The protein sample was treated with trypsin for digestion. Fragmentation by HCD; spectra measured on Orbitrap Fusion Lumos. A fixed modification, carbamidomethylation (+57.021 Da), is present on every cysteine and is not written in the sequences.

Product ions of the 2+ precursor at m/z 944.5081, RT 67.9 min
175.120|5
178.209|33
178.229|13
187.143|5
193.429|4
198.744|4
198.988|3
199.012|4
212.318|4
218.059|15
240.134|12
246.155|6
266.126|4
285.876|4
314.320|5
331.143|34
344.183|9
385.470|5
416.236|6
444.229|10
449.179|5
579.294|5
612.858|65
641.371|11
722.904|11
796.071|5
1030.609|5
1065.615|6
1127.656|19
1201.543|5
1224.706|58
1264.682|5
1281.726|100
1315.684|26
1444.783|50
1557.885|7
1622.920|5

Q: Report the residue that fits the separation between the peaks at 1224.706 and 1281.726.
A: A gap of 57.020 fits glycine (G), residue mass 57.021.

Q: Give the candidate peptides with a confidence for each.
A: GCLLYGPPGTGK[GG]TLLAR
Assignment confidence: 99%
Other possibilities: nothing close

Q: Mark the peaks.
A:
175.120  y1+
246.155  y2+
1030.609  y9+
1127.656  y10+
1224.706  y11+
612.858  y11++
1281.726  y12+
641.371  y12++
1444.783  y13+
722.904  y13++
1557.885  y14+
218.059  b2+
331.143  b3+
444.229  b4+
1264.682  y12-NH3+
416.236  a4+

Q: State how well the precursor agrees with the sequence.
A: We calculate m/z 944.5091, so the error is -1.1 ppm.

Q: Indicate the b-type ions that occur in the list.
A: b2, b3 and b4.

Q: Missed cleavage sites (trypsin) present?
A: It has none.

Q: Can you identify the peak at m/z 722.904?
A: The identity of the m/z 722.904 peak is y13++: the last 13 residues (YGPPGTGKTLLAR), charge 2+.